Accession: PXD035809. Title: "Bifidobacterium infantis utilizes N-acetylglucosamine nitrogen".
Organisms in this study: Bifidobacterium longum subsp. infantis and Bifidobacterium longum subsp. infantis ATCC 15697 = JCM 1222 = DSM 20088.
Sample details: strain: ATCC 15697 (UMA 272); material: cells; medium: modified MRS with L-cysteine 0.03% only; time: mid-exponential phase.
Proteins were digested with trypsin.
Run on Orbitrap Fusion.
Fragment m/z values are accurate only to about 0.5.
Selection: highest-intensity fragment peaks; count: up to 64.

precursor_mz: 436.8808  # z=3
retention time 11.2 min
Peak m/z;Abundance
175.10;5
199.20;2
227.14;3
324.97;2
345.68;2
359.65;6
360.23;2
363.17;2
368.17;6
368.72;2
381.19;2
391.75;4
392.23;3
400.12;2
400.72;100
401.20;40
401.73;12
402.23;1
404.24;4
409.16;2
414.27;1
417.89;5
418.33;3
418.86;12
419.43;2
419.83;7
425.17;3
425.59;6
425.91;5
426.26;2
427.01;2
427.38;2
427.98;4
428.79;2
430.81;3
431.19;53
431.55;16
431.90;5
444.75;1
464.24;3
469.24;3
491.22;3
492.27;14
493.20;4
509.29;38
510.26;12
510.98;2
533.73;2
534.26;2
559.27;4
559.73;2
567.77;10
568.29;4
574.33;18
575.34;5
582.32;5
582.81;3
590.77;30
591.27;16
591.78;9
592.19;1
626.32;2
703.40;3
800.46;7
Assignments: y1 (175.10), y3 (404.24), y5 (574.33), y6 (703.40), y7 (800.46), y7^2+ (400.72), y8^2+ (469.24), y10^2+ (590.77), b4 (509.29), b6^2+ (368.17), b10^2+ (567.77), b4-18 (491.22), b4-17 (492.27), prec-18^3+ (431.19), b4-17 isotope (493.20), y5 isotope (575.34)
Top candidate: KNEHPEGLNDR
Match probability: 0.99
Modifications: none
Molecular formula: C53H85N19O20
Calculated monoisotopic mass: 1307.6218 Da
Explained intensity: 56%
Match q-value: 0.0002
From protein: ABC transporter related (Blon_2386, B7GNT5)
Location: 273-283
Organism: Bifidobacterium longum
Neutral mass: 1307.621 Da
Stretches of unproven order: N2-E3, G7-L8, N9-D10